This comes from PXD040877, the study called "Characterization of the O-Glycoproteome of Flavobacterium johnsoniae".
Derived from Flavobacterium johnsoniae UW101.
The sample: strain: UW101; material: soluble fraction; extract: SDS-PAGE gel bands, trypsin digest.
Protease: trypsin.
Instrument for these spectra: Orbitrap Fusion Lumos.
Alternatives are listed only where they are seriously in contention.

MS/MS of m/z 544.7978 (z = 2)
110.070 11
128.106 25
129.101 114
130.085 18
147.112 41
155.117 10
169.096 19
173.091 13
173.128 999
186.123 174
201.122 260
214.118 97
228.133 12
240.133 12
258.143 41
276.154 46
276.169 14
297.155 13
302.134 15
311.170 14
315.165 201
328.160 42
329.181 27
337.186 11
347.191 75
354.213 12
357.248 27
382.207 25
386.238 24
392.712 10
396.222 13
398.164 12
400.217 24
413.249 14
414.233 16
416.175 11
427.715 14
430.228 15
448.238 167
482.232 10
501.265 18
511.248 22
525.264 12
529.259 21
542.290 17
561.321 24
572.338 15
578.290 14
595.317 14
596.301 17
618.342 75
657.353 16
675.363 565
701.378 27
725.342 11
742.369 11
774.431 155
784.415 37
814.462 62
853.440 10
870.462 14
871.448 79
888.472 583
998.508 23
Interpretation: TVNVGGITAEK
Estimated confidence: confident
Mods: none | Calculated mass: 1087.5873 Da | Species: Flavobacterium johnsoniae
Fragment matches: 173.128 is a2; 888.472 is y9; 675.363 is y7; 201.122 is b2; 315.165 is b3; 186.123 is int VN-CO; 448.238 is y4; 774.431 is y8; 129.101 is y1-H2O; 214.118 is int VN; 871.448 is y9-NH3; 618.342 is y6; 347.191 is y3; 276.154 is y2; 328.160 is int NVGG; 258.143 is y2-H2O; 147.112 is y1; 329.181 is y3-H2O; 386.238 is a4; 561.321 is y5; 511.248 is b6-NH3; 130.085 is y1-NH3; 657.353 is y7-H2O; 414.233 is b4; 302.134 is int TAE; 430.228 is y4-H2O; 870.462 is y9-H2O; 396.222 is b4-H2O; 297.155 is b3-H2O; 173.091 is int TA; 228.133 is int GGI